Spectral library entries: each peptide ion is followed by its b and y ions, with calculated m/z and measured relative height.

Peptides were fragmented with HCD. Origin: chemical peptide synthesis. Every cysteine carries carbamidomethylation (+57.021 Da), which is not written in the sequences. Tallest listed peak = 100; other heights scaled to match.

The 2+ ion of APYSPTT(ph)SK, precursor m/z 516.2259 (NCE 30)
147.113 [11] [y1]  169.097 [71] [b2]  234.145 [20] [y2]  307.133 [9] [y5 2+]  332.160 [19] [b3]
419.193 [28] [b4]  480.707 [100] [y8 2+]  613.259 [68] [y5]  617.293 [2] [b6]  700.291 [73] [y6]
863.355 [71] [y7]  960.407 [7] [y8]

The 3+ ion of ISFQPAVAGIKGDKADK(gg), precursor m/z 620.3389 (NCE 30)
201.123 [9] [b2]  261.156 [6] [y1]  376.183 [4] [y2]  438.233 [1] [y7 2+]  447.220 [2] [y3]
476.250 [1] [b4]  523.285 [1] [y9 2+]  558.804 [4] [y10 2+]  575.315 [2] [y4]  608.338 [5] [y11 2+]
643.857 [4] [y12 2+]  692.383 [100] [y13 2+]  756.412 [6] [y14 2+]  829.947 [13] [y15 2+]  873.463 [20] [y16 2+]
875.458 [6] [y7]  988.542 [1] [y8]  1045.564 [7] [y9]  1116.601 [7] [y10]  1215.669 [2] [y11]
1383.759 [6] [y13]

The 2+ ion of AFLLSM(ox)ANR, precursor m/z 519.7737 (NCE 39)
175.119 [15] [y1]  219.113 [100] [b2]  289.162 [5] [y2]  297.637 [2] [y5 2+]  332.197 [15] [b3]
360.199 [12] [y3]  507.234 [6] [y4]  594.266 [37] [y5]  707.350 [21] [y6]  820.435 [8] [y7]

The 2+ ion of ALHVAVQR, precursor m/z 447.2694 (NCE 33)
175.119 [19] [y1]  185.128 [2] [b2]  303.178 [4] [y2]  322.187 [42] [b3]  355.209 [70] [y6 2+]
402.246 [9] [y3]  411.751 [6] [y7 2+]  421.256 [5] [b4]  473.283 [92] [y4]  492.293 [3] [b5]
572.352 [100] [y5]  591.361 [1] [b6]  709.410 [32] [y6]  822.494 [1] [y7]

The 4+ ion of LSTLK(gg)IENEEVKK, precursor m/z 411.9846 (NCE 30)
147.113 [100] [y1]  187.642 [12] [y3 2+]  201.123 [63] [b2]  275.208 [56] [y2]  302.171 [16] [b3]
373.706 [29] [y6 2+]  374.276 [50] [y3]  415.255 [10] [b4]  438.227 [45] [y7 2+]  448.589 [8] [y10 3+]
482.272 [11] [y11 3+]  494.769 [60] [y8 2+]  500.275 [9] [b12 3+]  503.319 [51] [y4]  511.282 [8] [y12 3+]
615.838 [85] [y9 2+]  632.361 [49] [y5]  657.393 [21] [b5]  672.380 [57] [y10 2+]  746.404 [93] [y6]
875.447 [92] [y7]  988.531 [58] [y8]

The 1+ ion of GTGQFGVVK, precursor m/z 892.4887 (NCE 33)
147.113 [30] [y1]  159.076 [24] [b2]  216.098 [3] [b3]  246.181 [53] [y2]  344.156 [41] [b4]
345.250 [27] [y3]  491.225 [29] [b5]  548.246 [27] [b6]  549.340 [100] [y5]  647.315 [53] [b7]
677.398 [11] [y6]  734.420 [30] [y7]  746.383 [21] [b8]  835.467 [6] [y8]

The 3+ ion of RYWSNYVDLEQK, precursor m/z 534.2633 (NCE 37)
147.113 [15] [y1]  253.629 [2] [b3 2+]  275.171 [21] [y2]  320.172 [13] [b2]  404.214 [10] [y3]
435.698 [2] [b6 2+]  506.251 [16] [b3]  517.298 [21] [y4]  593.283 [16] [b4]  632.325 [64] [y5]
707.326 [100] [b5]  731.393 [22] [y6]  870.389 [29] [b6]  894.457 [3] [y7]  1084.485 [2] [b8]